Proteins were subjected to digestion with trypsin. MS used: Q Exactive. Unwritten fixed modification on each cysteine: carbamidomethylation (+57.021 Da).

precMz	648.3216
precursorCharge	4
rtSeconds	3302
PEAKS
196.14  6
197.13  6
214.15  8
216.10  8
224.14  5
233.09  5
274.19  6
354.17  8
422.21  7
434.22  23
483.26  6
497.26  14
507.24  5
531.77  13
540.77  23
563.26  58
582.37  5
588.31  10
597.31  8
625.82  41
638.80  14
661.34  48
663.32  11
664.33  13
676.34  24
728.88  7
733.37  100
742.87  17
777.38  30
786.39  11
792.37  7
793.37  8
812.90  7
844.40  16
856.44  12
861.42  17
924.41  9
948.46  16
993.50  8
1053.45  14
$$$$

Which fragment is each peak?
274.19 = y2; 434.22 = y3; 563.26 = y4; 676.34 = y5; 733.37 = y6; 861.42 = y7; 948.46 = y8; 582.37 = b5; 856.44 = b8; 993.50 = b9; 497.26 = b9++; 540.77 = b10++; 597.31 = b11++; 625.82 = b12++; 661.34 = b13++; 742.87 = b14++; 786.39 = b15++; 844.40 = y7-NH3; 422.21 = y7-H2O++; 531.77 = b10-H2O++; 588.31 = b11-H2O++; 777.38 = b15-H2O++; 812.90 = b16-H2O++; 216.10 = internal SQ

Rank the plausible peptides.
RILQACGGHSIGAYSASQGIECVR - 99%

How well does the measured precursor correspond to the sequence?
Calculated m/z: 648.3208; error: +1.3 ppm.

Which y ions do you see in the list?
y2, y3, y4, y5, y6, y7 and y8.

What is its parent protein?
Alanine aminotransferase 1 (si:ch211-217a12.1, A0A8C4NQU9), residues 163 to 186 (other genes whose proteins hold it: 2).

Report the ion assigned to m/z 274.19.
m/z 274.19: y2, the last 2 residues (VR), charge 1+.